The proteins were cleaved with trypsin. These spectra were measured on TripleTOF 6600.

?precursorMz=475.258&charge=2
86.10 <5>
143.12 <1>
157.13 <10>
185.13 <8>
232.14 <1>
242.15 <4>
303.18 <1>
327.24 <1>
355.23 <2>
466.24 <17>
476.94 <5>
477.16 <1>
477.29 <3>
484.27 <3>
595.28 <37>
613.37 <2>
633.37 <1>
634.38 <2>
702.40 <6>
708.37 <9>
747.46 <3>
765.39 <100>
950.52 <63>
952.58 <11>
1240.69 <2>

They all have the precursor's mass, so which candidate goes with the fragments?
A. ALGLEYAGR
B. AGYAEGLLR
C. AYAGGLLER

A fits best.

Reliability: firm
Interpreted peaks:
ion	m/z
imm(L/I)	86.10
a(2)	157.13
b(2)	185.13
y(2)	232.14
b(3)	242.15
y(3)	303.18
a(4)	327.24
b(4)	355.23
y(4)	466.24
b(5)	484.27
y(5)	595.28
y(6)	708.37
y(7)	765.39